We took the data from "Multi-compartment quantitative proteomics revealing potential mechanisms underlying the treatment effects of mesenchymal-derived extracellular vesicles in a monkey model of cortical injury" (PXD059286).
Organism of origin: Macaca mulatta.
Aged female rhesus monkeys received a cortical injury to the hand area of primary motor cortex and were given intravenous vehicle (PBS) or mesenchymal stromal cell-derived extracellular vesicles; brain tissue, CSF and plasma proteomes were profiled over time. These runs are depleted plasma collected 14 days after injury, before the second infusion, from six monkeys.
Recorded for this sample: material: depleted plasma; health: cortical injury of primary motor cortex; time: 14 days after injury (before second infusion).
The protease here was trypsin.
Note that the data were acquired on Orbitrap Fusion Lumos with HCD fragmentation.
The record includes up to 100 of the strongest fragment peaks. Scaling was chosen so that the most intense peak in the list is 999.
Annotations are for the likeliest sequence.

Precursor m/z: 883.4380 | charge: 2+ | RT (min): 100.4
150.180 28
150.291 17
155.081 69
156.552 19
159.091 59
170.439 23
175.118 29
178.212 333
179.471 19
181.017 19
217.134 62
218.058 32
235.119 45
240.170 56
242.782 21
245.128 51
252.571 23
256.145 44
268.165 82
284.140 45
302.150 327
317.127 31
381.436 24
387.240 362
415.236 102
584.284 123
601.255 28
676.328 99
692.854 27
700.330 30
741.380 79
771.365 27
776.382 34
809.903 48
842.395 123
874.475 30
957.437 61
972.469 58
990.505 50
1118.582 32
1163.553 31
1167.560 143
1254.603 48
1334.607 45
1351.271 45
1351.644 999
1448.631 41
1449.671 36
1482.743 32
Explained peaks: 175.118 y_1 +R | 601.255 y_4 +EC(+57.02)H | 700.330 y_5 +V | 771.365 y_6 +A | 842.395 y_7 +A | 957.437 y_8 +D | 1167.560 y_10 +PL | 584.284 y_10++ | 1254.603 y_11 +S | 1351.644 y_12 +P | 676.328 y_12++ | 809.903 y_15++ +PGI | 245.128 b_2 +FP | 302.150 b_3 +G | 415.236 b_4 +I | 1334.607 y_12-NH3 | 284.140 b_3-H2O | 217.134 a_2 | 387.240 a_4 | 155.081 int PG | 268.165 int PGI
Sequence: FPGIPSPLDAAVEC(+57.02)HR - 99%
PTMs: carbamidomethylation on C14
Calculated mass: 1764.8617 Da
Precursor mass error: -0.2 ppm
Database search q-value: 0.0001
Precursor neutral mass: 1764.861 Da